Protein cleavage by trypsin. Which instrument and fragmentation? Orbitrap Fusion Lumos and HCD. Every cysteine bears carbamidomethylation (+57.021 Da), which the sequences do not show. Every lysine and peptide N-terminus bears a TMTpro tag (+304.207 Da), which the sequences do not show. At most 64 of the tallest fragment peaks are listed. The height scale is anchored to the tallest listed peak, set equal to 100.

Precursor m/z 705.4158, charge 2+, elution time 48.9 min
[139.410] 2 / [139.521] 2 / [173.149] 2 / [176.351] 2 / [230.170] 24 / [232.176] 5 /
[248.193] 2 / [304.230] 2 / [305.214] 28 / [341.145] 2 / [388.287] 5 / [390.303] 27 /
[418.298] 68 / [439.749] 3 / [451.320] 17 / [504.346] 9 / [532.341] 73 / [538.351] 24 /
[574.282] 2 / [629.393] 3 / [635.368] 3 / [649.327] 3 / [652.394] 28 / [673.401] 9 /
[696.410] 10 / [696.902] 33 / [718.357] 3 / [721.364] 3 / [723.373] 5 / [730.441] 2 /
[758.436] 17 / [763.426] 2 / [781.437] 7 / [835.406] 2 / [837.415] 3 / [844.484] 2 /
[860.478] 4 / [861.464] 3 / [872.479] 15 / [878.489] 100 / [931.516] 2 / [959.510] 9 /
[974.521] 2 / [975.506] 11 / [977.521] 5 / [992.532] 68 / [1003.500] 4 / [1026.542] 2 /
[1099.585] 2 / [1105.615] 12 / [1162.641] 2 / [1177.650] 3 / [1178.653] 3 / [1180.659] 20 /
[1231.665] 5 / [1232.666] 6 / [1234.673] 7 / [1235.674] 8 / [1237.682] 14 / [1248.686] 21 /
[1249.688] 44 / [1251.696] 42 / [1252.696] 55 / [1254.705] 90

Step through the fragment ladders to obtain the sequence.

From precursor m/z 705.4158 and charge 2+, the neutral mass comes to 1408.817 Da.

Beginning at water plus a proton (19.018), read the y ions from the C-terminus:
y1 451.320: +432.302 = K(+304.21)
y2 538.351: +87.031 = S
y3 652.394: +114.043 = N
y4 781.437: +129.043 = E
y5 878.489: +97.052 = P
y6 992.532: +114.043 = N
Step from the last y ion to MH+: 417.29 = L/I with the terminal +304.21

b fragments, read from the N-terminus, starting with one proton (1.007):
b1 418.298: +417.291 = L/I with the terminal +304.21
b2 532.341: +114.043 = N
b3 629.393: +97.052 = P
b4 758.436: +129.043 = E
b5 872.479: +114.043 = N
b6 959.510: +87.031 = S
From the final b ion to the whole peptide (MH+ minus water): 432.30 = K(+304.21)

Answer: the peptide is INPENSK, with calculated mass 1408.817 Da. The steps do not tell L from I, so the letters chosen there are not shown by the ladders.

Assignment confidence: 0.99
Peaks accounted for:
305.214 → cleaved tag
341.145 → int(NPE)
390.303 → a_1
418.298 → b_1
439.749 → y_5(2+)
451.320 → y_1
504.346 → a_2
532.341 → b_2
538.351 → y_2
629.393 → b_3
635.368 → y_3-17
652.394 → y_3
696.410 → p-18(2+)
696.902 → p-17(2+)
730.441 → a_4
758.436 → b_4
763.426 → y_4-18
781.437 → y_4
844.484 → a_5
860.478 → y_5-18
861.464 → y_5-17
872.479 → b_5
878.489 → y_5
931.516 → a_6
959.510 → b_6
974.521 → y_6-18
975.506 → y_6-17
992.532 → y_6